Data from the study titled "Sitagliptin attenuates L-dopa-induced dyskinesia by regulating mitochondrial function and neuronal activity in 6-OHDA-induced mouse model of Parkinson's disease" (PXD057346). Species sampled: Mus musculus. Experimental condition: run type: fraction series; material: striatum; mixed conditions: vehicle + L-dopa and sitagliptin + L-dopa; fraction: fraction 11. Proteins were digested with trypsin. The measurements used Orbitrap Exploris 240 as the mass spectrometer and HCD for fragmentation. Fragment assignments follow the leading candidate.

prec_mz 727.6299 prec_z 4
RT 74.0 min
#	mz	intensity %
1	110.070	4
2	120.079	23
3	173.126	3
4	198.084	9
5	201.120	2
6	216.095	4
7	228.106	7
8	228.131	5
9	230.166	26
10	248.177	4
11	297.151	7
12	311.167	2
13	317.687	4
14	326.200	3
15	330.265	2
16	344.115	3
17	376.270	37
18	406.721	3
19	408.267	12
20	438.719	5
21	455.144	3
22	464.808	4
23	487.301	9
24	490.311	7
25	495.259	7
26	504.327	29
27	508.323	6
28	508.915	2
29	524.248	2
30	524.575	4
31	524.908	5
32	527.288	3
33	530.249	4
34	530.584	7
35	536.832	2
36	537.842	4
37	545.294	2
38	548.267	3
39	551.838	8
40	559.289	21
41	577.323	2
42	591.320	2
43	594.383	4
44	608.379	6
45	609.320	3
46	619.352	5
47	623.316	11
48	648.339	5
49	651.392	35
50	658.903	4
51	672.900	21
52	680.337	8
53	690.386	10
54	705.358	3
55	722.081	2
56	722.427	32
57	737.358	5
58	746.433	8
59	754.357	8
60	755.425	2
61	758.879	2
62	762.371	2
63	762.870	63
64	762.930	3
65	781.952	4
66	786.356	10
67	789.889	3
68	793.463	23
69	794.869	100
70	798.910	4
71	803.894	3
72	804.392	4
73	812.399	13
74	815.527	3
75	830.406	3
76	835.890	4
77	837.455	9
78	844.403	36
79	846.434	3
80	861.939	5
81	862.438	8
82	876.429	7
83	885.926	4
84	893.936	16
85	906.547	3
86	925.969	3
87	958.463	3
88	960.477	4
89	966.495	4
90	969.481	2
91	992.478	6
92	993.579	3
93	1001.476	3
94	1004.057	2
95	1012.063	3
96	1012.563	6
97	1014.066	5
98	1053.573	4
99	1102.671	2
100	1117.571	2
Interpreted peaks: 120.079 is immonium F | 173.126 is internal SL-CO | 198.084 is internal QS-H2O | 201.120 is internal SL | 216.095 is internal QS | 228.131 is internal VQ | 230.166 is cleaved tag | 317.687 is y(3)-NH3++ | 326.200 is y(3)++ | 344.115 is internal NND | 376.270 is y(1)+ | 438.719 is b(5)++ | 487.301 is y(2)-NH3+ | 495.259 is b(6)++ | 504.327 is y(2)+ | 559.289 is b(7)++ | 623.316 is b(8)++ | 651.392 is y(3)+ | 680.337 is b(9)++ | 722.427 is y(4)+ | 737.358 is b(10)++ | 786.356 is b(11)-NH3++ | 793.463 is y(5)+ | 794.869 is b(11)++ | 835.890 is b(12)-NH3++ | 844.403 is b(12)++ | 876.429 is b(5)+ | 893.936 is b(13)++ | 906.547 is y(6)+ | 992.478 is b(15)-H2O++ | 993.579 is y(7)+ | 1001.476 is b(15)++ | 1053.573 is b(7)-CH4SO+ | 1117.571 is b(7)+
Suggested sequence: [TMT6plex]-M[Oxidation]RVEDIQQNNDVVQSLAAFQK[TMT6plex]
Match probability: 0.99
Runners-up: none found
PTMs: a TMT 6/10/11-plex tag on the N-terminus, oxidation on M1 and a TMT 6/10/11-plex tag on K21
Elemental formula: C119[13C]8H209N33[15N]2O40S
Calculated mass: 2906.5326 Da
Mass error: -14.5 ppm
Matched intensity: 58%
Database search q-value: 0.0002
Protein match: Bifunctional apoptosis regulator (Bfar, Q8R079)
Neutral mass: 2906.490 Da